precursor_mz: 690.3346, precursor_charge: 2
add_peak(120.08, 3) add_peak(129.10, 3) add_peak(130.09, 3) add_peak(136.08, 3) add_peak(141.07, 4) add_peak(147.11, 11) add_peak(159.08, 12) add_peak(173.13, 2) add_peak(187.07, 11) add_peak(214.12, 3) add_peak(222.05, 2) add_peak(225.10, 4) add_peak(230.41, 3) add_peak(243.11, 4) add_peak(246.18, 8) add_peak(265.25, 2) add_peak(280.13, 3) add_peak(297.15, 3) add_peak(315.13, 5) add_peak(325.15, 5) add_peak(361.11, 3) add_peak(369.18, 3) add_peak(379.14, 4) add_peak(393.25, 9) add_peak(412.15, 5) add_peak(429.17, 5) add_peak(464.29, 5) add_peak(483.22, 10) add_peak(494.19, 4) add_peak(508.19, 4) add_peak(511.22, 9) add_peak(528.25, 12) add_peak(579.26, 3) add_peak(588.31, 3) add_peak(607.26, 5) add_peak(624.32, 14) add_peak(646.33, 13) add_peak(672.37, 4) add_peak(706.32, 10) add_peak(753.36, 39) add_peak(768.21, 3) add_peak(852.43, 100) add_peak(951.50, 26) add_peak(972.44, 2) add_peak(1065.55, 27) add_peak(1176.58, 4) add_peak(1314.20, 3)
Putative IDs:
* GEQNVVEC(cam)AFVK - secure
Calculated mass: 1378.6551 Da
Mass error: -0.3 ppm
Intensity explained: 78%
Cleavages seen: 10 of 11
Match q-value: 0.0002
Species: Trichoplusia ni
Measured neutral mass: 1378.655 Da
Ions assigned: y7 (852.43), y6 (753.36), y9 (1065.55), y8 (951.50), y5 (624.32), b5 (528.25), a2 (159.08), b2 (187.07), y1 (147.11), b5-NH3 (511.22), y3 (393.25), y2 (246.18), b3 (315.13), b4 (429.17), y4 (464.29), b4-NH3 (412.15), internal QN (243.11), internal EC(cam)AF (508.19), internal C(cam)AF (379.14), y10-NH3 (1176.58), immonium F (120.08), y1-NH3 (130.09), y10-H2O++ (588.31), y1-H2O (129.10), internal NV (214.12)

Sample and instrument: Species listed for the study: Spodoptera frugiperda and Trichoplusia ni. Recorded for this sample: strain: High Five; material: cells; extract: tryptic peptides, high pH reversed-phase prefractionated; method: MaxQuant Andromeda peak list, HCD FTMS. The proteins underwent trypsin digestion. Note that fragments of known charge are reported as if singly charged.